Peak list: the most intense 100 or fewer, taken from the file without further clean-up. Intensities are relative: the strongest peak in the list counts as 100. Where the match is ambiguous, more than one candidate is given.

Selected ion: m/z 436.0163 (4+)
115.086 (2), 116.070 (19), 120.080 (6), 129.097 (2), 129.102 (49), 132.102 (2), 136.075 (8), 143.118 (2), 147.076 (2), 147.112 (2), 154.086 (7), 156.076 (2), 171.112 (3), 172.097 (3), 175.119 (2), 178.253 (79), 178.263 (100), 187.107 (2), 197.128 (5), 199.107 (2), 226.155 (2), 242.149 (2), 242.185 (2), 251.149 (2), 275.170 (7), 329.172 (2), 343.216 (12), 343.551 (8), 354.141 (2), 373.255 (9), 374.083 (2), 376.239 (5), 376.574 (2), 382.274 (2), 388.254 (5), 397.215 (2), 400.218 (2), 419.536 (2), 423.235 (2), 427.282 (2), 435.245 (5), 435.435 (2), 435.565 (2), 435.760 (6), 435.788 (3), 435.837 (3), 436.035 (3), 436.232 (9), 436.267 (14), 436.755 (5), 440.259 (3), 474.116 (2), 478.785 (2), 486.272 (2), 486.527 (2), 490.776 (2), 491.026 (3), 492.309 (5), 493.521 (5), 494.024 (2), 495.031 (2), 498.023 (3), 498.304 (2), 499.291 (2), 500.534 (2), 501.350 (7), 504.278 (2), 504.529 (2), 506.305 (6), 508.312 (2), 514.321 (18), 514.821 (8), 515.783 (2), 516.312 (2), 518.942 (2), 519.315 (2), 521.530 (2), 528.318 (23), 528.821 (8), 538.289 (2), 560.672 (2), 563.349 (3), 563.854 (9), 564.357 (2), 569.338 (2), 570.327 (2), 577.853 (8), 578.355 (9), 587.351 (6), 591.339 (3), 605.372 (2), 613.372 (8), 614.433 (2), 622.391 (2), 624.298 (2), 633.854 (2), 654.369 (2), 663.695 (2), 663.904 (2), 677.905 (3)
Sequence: ALREKRTTVVAQLKQ
ID confidence: 90%
Other candidates: none
Modified residues: none | Elemental formula: C75H137N25O22 | Mass error: -0.5 ppm | Explained intensity: 15% | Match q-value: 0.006 | Protein: Eukaryotic translation initiation factor 3 subunit E (EIF3E, P60228) | Precursor neutral mass: 1740.036 Da
Ion assignments:
* 147.076 = y1
* 275.170 = y2
* 388.254 = y3
* 478.785 = b8++
* 498.304 = y4-H2O
* 499.291 = y4-NH3
* 516.312 = y4
* 519.315 = b9-H2O++
* 528.318 = b9++
* 528.821 = b9++ 13C
* 569.338 = b10-NH3++
* 570.327 = y5-NH3
* 577.853 = b10++
* 578.355 = b10++ 13C
* 587.351 = y5
* 613.372 = b11++

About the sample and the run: The sample derives from Homo sapiens. Sample conditions: material: brain tumor tissue; clinical group: medulloblastoma; extract: HLA class II immunoprecipitation (Tü39 and L243). The peptides went into the measurement without being digested by a protease. The fragmentation method was HCD, and the measurements were made on Orbitrap Fusion Lumos.